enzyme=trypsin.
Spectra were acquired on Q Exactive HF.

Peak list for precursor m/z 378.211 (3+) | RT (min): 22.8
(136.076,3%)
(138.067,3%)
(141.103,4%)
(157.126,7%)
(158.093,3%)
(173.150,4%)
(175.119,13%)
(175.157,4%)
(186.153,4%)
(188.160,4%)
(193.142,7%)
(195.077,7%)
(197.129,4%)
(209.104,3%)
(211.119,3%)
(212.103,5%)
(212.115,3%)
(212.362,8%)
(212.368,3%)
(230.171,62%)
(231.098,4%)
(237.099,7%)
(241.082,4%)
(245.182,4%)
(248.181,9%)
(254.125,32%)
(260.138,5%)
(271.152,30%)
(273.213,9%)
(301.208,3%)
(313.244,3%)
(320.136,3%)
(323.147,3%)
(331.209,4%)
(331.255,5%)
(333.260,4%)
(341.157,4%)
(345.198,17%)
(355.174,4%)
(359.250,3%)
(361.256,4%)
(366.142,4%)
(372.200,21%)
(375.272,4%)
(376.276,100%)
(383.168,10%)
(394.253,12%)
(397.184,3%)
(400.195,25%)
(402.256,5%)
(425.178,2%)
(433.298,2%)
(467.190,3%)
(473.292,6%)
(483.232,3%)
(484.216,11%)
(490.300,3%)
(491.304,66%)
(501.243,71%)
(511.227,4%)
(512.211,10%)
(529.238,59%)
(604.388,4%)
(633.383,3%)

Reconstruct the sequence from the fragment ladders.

The neutral mass is 1131.611 Da for the 3+ precursor at m/z 378.211.

Starting from water plus a proton (19.018), the y series reads from the C-terminus:
y1 376.276: +357.258 = K(+229.16)
y2 491.304: +115.028 = D
y3 604.388: +113.084 = L/I
Going from the last y ion to the whole peptide (MH+): 528.23 = a gap (residues unknown)

Start at 1.007 (a proton) and follow the b series from the N-terminus:
b2 271.152: +270.145 = a gap, perhaps N + R
b3 400.195: +129.043 = E
b4 529.238: +129.043 = E
Spacing between the final b ion and MH+ minus water: 585.37 = a gap (residues unknown)

Putting the steps together: (270.145 Da)EELDK(+229.16). This is not a full sequence. Leu and Ile weigh the same, so both are written L.

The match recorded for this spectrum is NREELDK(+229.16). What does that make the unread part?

270.145 Da is NR, whose residues add up to 270.144.
Peptide mass: 1131.609 Da (calculated).

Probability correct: 98%
Identified fragments:
376.276	y1
501.243	a4
491.304	y2
230.171	tag ion
529.238	b4
254.125	b2-NH3
271.152	b2
400.195	b3
383.168	b3-NH3
512.211	b4-NH3
473.292	y2-H2O
511.227	b4-H2O
604.388	y3
359.250	y1-NH3